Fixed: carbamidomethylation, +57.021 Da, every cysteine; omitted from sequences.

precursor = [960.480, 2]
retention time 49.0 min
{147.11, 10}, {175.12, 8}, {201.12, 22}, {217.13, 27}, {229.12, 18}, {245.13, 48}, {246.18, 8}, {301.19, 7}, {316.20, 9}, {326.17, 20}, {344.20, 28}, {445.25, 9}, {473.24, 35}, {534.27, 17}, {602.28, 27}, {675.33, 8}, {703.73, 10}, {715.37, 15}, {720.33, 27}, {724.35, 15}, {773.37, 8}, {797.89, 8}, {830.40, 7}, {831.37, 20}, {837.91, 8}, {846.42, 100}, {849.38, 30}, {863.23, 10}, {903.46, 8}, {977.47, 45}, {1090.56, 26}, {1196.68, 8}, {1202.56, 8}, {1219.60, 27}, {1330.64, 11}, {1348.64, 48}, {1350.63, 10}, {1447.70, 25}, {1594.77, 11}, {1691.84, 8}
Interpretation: DLPFVEEIKEGECQVK (confidence 0.99)
Chemical formula: C84H134N20O29S; Theoretical neutral mass: 1918.9346 Da; Matched intensity: 84%; Residues the ladder does not order: D1-L2, G11-E12, C13-Q14
What each peak is: y1 147.11, a2 201.12, int. PF-CO 217.13, b2 229.12, int. PF 245.13, y2 246.18, b3 326.17, int. PFV 344.20, b4 473.24, y4 534.27, int. PFVEEI 715.37, y6 720.33, y12++ 724.35, y13++ 797.89, b7 830.40, y7-H2O 831.37, y14-NH3++ 837.91, y14++ 846.42, y7 849.38, y8 977.47, y9 1090.56, y10 1219.60, y11-H2O 1330.64, y11 1348.64, y12 1447.70, y13 1594.77, y14 1691.84

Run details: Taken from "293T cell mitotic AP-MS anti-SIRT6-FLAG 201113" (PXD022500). The sample under study is from Homo sapiens. Conditions of this sample: strain: HEK293T; material: cells; treatment: paclitaxel (mitotic arrest); time: mitosis; medium: DMEM with 10% fetal bovine serum; extract: anti-FLAG immunoprecipitation, in-gel digest. enzyme=trypsin. The spectra come from Q Exactive HF, and fragmentation was by HCD.